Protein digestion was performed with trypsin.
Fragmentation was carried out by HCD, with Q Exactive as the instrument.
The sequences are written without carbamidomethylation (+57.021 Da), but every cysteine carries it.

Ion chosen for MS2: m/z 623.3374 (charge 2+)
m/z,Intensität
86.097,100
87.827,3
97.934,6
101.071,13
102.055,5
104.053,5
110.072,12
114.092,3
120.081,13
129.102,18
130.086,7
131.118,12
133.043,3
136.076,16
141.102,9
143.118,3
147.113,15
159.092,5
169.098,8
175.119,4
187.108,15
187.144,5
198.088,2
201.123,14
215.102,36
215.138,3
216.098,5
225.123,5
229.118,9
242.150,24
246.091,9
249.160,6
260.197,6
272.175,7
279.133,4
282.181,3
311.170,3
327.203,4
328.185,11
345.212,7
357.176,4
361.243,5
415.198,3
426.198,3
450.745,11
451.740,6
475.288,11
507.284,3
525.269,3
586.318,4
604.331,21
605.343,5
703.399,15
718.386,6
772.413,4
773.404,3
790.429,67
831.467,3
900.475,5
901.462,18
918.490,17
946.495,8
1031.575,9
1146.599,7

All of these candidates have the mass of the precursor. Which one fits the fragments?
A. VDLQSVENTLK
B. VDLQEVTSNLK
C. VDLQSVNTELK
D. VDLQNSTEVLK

Answer: A

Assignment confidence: 99%
Fragment assignments: 147.11 (y(1) +K), 260.20 (y(2) +L), 361.24 (y(3) +T), 475.29 (y(4) +N), 604.33 (y(5) +E), 703.40 (y(6) +V), 790.43 (y(7) +S), 918.49 (y(8) +Q), 1031.58 (y(9) +L), 1146.60 (y(10) +D), 215.10 (b(2) +VD), 328.19 (b(3) +L), 129.10 (y(1)-H2O), 130.09 (y(1)-NH3), 586.32 (y(5)-H2O), 772.41 (y(7)-H2O), 773.40 (y(7)-NH3), 900.48 (y(8)-H2O), 901.46 (y(8)-NH3), 450.75 (y(8)-H2O^2), 507.28 (y(9)-H2O^2), 525.27 (b(5)-H2O), 187.11 (a(2)), 187.14 (int. TL-CO), 198.09 (int. QS-H2O), 201.12 (int. DL-CO), 215.14 (int. TL), 216.10 (int. QS), 229.12 (int. DL), 242.15 (int. LQ), 357.18 (int. DLQ), 86.10 (imm. L/I), 101.07 (imm. Q), 102.06 (imm. E)